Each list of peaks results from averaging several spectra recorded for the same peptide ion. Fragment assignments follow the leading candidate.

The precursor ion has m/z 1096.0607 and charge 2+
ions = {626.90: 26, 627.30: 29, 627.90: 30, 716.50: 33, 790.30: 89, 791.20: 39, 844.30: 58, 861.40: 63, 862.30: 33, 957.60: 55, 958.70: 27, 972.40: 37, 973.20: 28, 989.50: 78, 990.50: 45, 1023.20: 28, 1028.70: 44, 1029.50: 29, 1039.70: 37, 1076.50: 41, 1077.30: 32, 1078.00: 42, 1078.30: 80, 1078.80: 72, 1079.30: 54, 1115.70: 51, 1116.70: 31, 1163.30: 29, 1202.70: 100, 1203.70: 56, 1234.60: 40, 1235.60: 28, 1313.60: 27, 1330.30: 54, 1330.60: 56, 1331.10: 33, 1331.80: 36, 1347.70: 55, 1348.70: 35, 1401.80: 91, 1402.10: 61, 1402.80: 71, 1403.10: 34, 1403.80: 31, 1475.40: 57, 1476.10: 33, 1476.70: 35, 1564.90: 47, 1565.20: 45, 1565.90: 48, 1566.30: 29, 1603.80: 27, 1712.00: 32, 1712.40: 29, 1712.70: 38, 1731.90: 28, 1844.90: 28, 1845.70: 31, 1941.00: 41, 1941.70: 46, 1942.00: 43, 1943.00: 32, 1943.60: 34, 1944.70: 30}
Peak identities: y_6 (716.50); y_8 +LQ (957.60); y_9 +A (1028.70); y_10 +S (1115.70); y_11 +S (1202.70); y_12 +Q (1330.60); y_13 +A (1401.80); y_14 +Y (1564.90); y_15 +F (1712.00); y_17 +ND (1941.00); y_18^2 +H (1039.70); b_5 (627.30); b_6 +Y (790.30); b_7 +A (861.40); b_8 +Q (989.50); b_9 +S (1076.50); b_10 +S (1163.30); b_11 +A (1234.60); b_12 +L (1347.70); b_14 +QQ (1603.80); b_15 +Q (1731.90); b_16 +L (1844.90); b_18^2 +VT (1023.20); y_12-NH3 (1313.60); y_7 or b_7-NH3 (844.30); b_8-NH3 or b_17^2 (972.40); b_6 isotope (791.20); b_7 isotope (862.30); y_8 isotope (958.70); b_8 isotope (990.50); y_9 isotope (1029.50); b_9 isotope (1077.30); y_10 isotope (1116.70); y_11 isotope (1203.70); b_11 isotope (1235.60); b_12 isotope (1348.70)
Leading candidate: IHNDFYAQSSALQQQLVTK [99%]
Mods: none
Explained intensity: 57%
Protein: Signaling pathway modulator ZraP (zraP, P0AAA9)
Residues: 51-69
Order taken from the database: N3-D4, V17-T18

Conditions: The material is from Escherichia coli. Fragment ions were generated by CID. The fragment scans are low resolution (about ±0.5 m/z).